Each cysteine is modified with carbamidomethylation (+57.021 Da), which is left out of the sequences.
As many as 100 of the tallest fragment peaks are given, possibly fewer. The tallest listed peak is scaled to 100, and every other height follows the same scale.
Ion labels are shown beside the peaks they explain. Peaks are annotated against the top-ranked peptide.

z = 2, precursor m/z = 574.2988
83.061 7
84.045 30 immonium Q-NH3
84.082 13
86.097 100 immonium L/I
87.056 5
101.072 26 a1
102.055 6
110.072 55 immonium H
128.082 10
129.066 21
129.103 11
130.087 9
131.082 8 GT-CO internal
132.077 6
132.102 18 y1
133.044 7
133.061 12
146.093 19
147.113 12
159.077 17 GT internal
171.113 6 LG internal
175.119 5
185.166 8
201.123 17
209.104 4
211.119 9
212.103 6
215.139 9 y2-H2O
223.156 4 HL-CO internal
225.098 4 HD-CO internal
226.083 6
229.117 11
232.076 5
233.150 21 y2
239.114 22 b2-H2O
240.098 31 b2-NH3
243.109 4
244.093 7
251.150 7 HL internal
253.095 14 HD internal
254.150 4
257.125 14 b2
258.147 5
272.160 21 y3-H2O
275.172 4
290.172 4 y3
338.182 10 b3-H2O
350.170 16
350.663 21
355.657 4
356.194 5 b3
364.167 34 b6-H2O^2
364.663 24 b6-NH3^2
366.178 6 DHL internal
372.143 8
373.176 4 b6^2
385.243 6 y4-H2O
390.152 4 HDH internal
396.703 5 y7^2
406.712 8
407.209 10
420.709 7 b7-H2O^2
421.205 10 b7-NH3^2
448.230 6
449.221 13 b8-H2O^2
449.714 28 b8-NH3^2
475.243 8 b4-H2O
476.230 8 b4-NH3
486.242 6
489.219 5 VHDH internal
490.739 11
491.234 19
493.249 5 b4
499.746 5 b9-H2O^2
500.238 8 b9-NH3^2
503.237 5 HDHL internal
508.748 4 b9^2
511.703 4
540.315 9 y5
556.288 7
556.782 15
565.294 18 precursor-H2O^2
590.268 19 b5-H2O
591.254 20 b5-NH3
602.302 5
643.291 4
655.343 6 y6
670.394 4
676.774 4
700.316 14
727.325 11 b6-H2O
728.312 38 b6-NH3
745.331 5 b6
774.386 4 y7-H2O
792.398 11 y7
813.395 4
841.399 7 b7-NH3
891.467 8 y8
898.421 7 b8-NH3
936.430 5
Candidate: QQVHDHLGTL (prob. 99%)
Elemental formula: C49H78N16O16; Theoretical neutral mass: 1146.5782 Da; Precursor error: +4.2 ppm; Backbone bonds with an ion: 8 of 9; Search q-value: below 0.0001; Precursor neutral mass: 1146.583 Da; Order taken from the database: none

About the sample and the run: Proteolytic enzyme: trypsin. The method of fragmentation was HCD.